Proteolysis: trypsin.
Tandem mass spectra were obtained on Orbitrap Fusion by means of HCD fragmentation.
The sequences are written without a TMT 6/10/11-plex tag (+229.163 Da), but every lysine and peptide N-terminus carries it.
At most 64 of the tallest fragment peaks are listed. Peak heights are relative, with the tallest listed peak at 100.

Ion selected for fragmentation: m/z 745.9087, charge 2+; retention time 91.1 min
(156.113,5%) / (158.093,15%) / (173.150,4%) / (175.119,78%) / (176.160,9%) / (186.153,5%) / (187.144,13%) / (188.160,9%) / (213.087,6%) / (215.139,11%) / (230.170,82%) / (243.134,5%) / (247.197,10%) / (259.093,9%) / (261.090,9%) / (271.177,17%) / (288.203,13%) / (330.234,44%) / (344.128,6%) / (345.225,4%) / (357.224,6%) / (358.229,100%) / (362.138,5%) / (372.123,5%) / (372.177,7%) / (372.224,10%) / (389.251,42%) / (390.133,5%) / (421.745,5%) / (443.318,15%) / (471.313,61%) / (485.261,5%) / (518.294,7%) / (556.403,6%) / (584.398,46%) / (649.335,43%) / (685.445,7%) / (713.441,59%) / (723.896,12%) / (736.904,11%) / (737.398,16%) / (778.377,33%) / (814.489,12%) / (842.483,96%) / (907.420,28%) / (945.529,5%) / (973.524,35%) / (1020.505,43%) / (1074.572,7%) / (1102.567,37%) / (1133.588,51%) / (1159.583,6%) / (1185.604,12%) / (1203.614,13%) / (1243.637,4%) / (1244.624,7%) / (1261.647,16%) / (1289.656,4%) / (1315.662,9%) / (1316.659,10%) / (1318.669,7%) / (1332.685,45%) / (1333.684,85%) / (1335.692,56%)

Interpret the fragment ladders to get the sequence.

The precursor m/z of 745.9087 at charge 2+ translates to a neutral mass of 1489.803 Da.

Start at 19.018 (water plus a proton) and follow the y series from the C-terminus:
y1 175.119: +156.101 = R
y2 288.203: +113.084 = L/I
y3 389.251: +101.048 = T
y4 518.294: +129.043 = E
y5 649.335: +131.041 = M
y6 778.377: +129.042 = E
y7 907.420: +129.043 = E
y8 1020.505: +113.085 = L/I
y9 1133.588: +113.083 = L/I
The gap from the last y ion to the whole peptide (MH+) is 357.22, which corresponds to Q with the terminal +229.16

With a proton (1.007) as the starting point, the b ladder from the N-terminus reads:
b1 358.229: +357.222 = Q with the terminal +229.16
b2 471.313: +113.084 = L/I
b3 584.398: +113.085 = L/I
b4 713.441: +129.043 = E
b5 842.483: +129.042 = E
b6 973.524: +131.041 = M
b7 1102.567: +129.043 = E
b8 1203.614: +101.047 = T
End of the b ladder to MH+ - H2O: 269.19 = perhaps L/I + R (order unknown)

The peptide in the match is QLLEEMETLR, at 1489.801 Da by calculation. The steps do not tell L from I, so the letters chosen there are not shown by the ladders.

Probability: 99%
Matched peaks:
158.09  y(1)-NH3
175.12  y(1)
187.14  int(TL-CO)
215.14  int(TL)
230.17  cleaved tag
243.13  int(LE)
259.09  int(EE)
261.09  int(EM)
271.18  y(2)-NH3
288.20  y(2)
330.23  a(1)
344.13  int(MET-H2O)
358.23  b(1)
362.14  int(MET)
372.12  int(EEM-H2O)
372.18  int(LEE)
372.22  y(3)-NH3
389.25  y(3)
390.13  int(EEM)
443.32  a(2)
471.31  b(2)
485.26  int(LLEE)
518.29  y(4)
556.40  a(3)
584.40  b(3)
649.34  y(5)
685.45  a(4)
713.44  b(4)
736.90  parent-H2O^2
737.40  parent-NH3^2
778.38  y(6)
814.49  a(5)
842.48  b(5)
907.42  y(7)
945.53  a(6)
973.52  b(6)
1020.51  y(8)
1074.57  a(7)
1102.57  b(7)
1133.59  y(9)
1185.60  b(8)-H2O
1203.61  b(8)